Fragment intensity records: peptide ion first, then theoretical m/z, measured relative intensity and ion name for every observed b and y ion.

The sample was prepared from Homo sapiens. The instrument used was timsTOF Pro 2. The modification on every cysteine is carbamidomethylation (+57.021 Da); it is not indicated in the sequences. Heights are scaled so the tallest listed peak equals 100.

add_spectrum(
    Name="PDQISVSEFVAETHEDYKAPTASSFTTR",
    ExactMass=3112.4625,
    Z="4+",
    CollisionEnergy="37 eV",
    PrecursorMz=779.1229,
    peakList=[(341.146, 94, "b3"), (377.214, 40, "y3"), (435.719, 6, "y8^2+"), (454.230, 61, "b4"), (484.246, 82, "y9^2+"), (519.764, 32, "y10^2+"), (524.283, 42, "y4"), (541.262, 52, "b5"), (611.315, 52, "y5"), (640.330, 56, "b6"), (665.344, 47, "y12^2+"), (698.347, 37, "y6"), (727.362, 33, "b7"), (769.384, 56, "y7"), (770.868, 100, "b14^2+"), (787.378, 36, "y14^2+"), (835.389, 67, "b15^2+"), (855.908, 33, "y15^2+"), (856.405, 60, "b8"), (870.432, 12, "y8"), (906.432, 40, "y16^2+"), (967.484, 48, "y9"), (970.953, 39, "y17^2+"), (974.434, 67, "b17^2+"), (1003.473, 48, "b9"), (1006.471, 79, "y18^2+"), (1038.481, 43, "b18^2+"), (1038.521, 20, "y10"), (1056.006, 50, "y19^2+"), (1074.000, 29, "b19^2+"), (1129.540, 22, "y20^2+"), (1173.579, 38, "b11"), (1252.085, 29, "b23^2+"), (1287.111, 42, "y23^2+"), (1329.680, 6, "y12"), (1330.627, 39, "y24^2+")]
)

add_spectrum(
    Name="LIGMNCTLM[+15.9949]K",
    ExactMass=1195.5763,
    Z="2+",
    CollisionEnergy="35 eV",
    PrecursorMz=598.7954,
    peakList=[(227.175, 18, "b2"), (284.197, 23, "b3"), (668.311, 10, "y5"), (903.443, 3, "b8"), (970.415, 100, "y8"), (1083.500, 11, "y9")]
)

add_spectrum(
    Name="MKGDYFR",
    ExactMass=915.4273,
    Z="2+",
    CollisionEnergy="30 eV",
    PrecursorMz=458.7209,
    peakList=[(317.164, 8, "b3"), (322.187, 5, "y2"), (432.191, 6, "b4"), (485.251, 20, "y3"), (595.254, 4, "b5"), (600.278, 5, "y4"), (657.299, 100, "y5"), (742.323, 5, "b6"), (785.394, 10, "y6")]
)

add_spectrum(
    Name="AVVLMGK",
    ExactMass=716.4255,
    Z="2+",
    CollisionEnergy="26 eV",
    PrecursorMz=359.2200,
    peakList=[(270.181, 53, "b3"), (335.175, 37, "y3"), (448.259, 46, "y4"), (547.327, 100, "y5"), (646.396, 44, "y6")]
)

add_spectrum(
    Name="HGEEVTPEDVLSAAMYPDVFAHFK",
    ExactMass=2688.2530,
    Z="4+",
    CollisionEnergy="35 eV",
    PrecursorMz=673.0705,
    peakList=[(440.196, 35, "b8^2+"), (453.173, 61, "b4"), (552.241, 35, "b5"), (653.289, 55, "b6"), (748.414, 100, "y6"), (863.441, 35, "y7"), (994.411, 80, "b9"), (1093.480, 80, "b10"), (1198.547, 86, "b22^2+"), (1325.635, 56, "y11")]
)

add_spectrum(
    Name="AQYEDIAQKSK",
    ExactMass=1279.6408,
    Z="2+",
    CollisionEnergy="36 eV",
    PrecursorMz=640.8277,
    peakList=[(490.298, 32, "y4"), (561.336, 66, "y5"), (789.446, 32, "y7"), (918.489, 100, "y8"), (1081.552, 51, "y9")]
)

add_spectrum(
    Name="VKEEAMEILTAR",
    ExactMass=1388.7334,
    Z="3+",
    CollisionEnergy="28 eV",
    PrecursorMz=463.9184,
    peakList=[(246.156, 37, "y2"), (347.204, 35, "y3"), (417.231, 15, "y7^2+"), (460.288, 99, "y4"), (522.276, 26, "b9^2+"), (557.293, 28, "b5"), (573.372, 61, "y5"), (645.840, 52, "y11^2+"), (688.333, 73, "b6"), (702.414, 81, "y6"), (817.376, 100, "b7"), (904.492, 19, "y8"), (930.460, 17, "b8")]
)

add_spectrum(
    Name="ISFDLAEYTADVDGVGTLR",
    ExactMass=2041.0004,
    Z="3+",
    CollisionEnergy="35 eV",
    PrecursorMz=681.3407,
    peakList=[(201.123, 35, "b2"), (348.192, 26, "b3"), (389.251, 69, "y3"), (408.732, 44, "y8^2+"), (446.272, 43, "y4"), (463.219, 53, "b4"), (545.341, 25, "y5"), (552.288, 43, "y11^2+"), (576.303, 100, "b5"), (602.362, 27, "y6"), (647.340, 12, "b6"), (698.341, 17, "y13^2+"), (717.389, 48, "y7"), (733.860, 19, "y14^2+"), (776.383, 20, "b7"), (816.457, 54, "y8"), (921.449, 28, "y17^2+"), (931.484, 40, "y9"), (939.446, 42, "b8"), (1002.521, 19, "y10"), (1103.569, 12, "y11"), (1226.558, 35, "b11"), (1266.632, 25, "y12")]
)

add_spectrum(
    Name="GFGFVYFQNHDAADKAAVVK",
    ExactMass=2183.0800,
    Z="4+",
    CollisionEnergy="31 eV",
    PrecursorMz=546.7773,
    peakList=[(246.181, 33, "y2"), (262.119, 64, "b3"), (615.419, 38, "y6"), (683.857, 100, "y13^2+"), (730.446, 24, "y7"), (757.392, 45, "y14^2+"), (785.341, 32, "b14^2+"), (801.483, 16, "y8"), (838.923, 35, "y15^2+"), (849.389, 33, "b15^2+"), (872.520, 16, "y9"), (888.457, 31, "y16^2+")]
)

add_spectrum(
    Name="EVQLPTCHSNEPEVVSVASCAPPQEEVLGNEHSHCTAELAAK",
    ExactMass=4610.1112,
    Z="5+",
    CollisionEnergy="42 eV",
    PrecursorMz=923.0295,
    peakList=[(357.177, 27, "b3"), (470.261, 54, "b4"), (734.336, 53, "y13^2+"), (761.336, 24, "b13^2+"), (762.847, 100, "y14^2+"), (810.870, 53, "b14^2+"), (860.404, 42, "b15^2+"), (863.429, 37, "y8"), (903.920, 76, "b16^2+"), (933.444, 21, "y17^2+"), (988.973, 60, "b18^2+"), (997.965, 33, "y18^2+"), (1000.488, 27, "y9"), (1032.489, 71, "b19^2+"), (1061.995, 68, "y19^2+"), (1087.520, 39, "y10"), (1110.521, 83, "y20^2+"), (1148.023, 44, "b21^2+"), (1159.047, 63, "y21^2+"), (1194.566, 52, "y22^2+"), (1224.579, 42, "y11"), (1274.581, 6, "y23^2+"), (1295.568, 20, "b11"), (1318.097, 40, "y24^2+"), (1353.616, 37, "y25^2+"), (1353.622, 35, "y12")]
)

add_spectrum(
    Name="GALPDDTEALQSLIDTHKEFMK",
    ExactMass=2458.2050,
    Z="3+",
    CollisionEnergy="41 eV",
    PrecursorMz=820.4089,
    peakList=[(129.066, 2, "b2"), (242.150, 20, "b3"), (339.203, 15, "b4"), (410.213, 30, "y6^2+"), (425.222, 19, "y3"), (454.230, 19, "b5"), (460.737, 17, "y7^2+"), (518.250, 24, "y8^2+"), (554.264, 25, "y4"), (569.257, 21, "b6"), (631.334, 21, "y10^2+"), (674.850, 23, "y11^2+"), (682.359, 37, "y5"), (738.879, 23, "y12^2+"), (795.421, 3, "y13^2+"), (819.418, 23, "y6"), (830.940, 26, "y14^2+"), (870.384, 23, "b9"), (895.461, 22, "y15^2+"), (920.466, 13, "y7"), (945.985, 18, "y16^2+"), (1003.499, 12, "y17^2+"), (1035.493, 26, "y8"), (1061.012, 28, "y18^2+"), (1109.538, 100, "y19^2+"), (1111.527, 22, "b11"), (1148.577, 16, "y9"), (1166.080, 23, "y20^2+"), (1261.661, 3, "y10"), (1348.693, 14, "y11"), (1476.752, 12, "y12"), (1589.836, 22, "y13")]
)

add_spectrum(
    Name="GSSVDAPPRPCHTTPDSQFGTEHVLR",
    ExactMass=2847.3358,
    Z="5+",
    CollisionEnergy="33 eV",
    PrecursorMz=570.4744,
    peakList=[(387.271, 57, "y3"), (406.225, 100, "y7^2+"), (524.330, 69, "y4"), (587.304, 36, "y10^2+"), (614.278, 25, "b7"), (631.291, 47, "b12^2+"), (653.373, 68, "y5"), (693.344, 78, "y12^2+"), (754.421, 52, "y6"), (794.392, 74, "y14^2+"), (811.442, 53, "y7"), (958.510, 74, "y8"), (1086.569, 33, "y9"), (1173.601, 46, "y10"), (1385.681, 43, "y12")]
)

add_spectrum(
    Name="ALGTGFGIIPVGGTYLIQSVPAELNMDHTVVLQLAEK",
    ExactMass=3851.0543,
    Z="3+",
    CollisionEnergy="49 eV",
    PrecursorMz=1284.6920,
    peakList=[(547.287, 44, "b6"), (604.309, 77, "b7"), (692.369, 7, "y12^2+"), (717.393, 100, "b8"), (805.932, 65, "y14^2+"), (830.477, 68, "b9"), (954.498, 72, "y17^2+"), (1026.598, 39, "b11"), (1252.690, 7, "y11"), (1568.342, 31, "y29^2+"), (1653.394, 46, "y31^2+")]
)

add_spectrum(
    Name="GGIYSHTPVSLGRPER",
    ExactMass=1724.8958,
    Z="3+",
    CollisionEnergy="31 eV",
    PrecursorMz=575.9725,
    peakList=[(401.214, 22, "y3"), (505.791, 47, "y9^2+"), (556.315, 38, "y10^2+"), (557.315, 35, "y4"), (614.337, 2, "y5"), (615.289, 11, "b6"), (624.844, 40, "y11^2+"), (668.360, 100, "y12^2+"), (716.336, 30, "b7"), (727.421, 18, "y6"), (749.892, 22, "y13^2+"), (776.399, 31, "b15^2+"), (806.434, 16, "y14^2+"), (912.457, 9, "b9"), (999.489, 2, "b10"), (1010.574, 10, "y9"), (1111.622, 10, "y10")]
)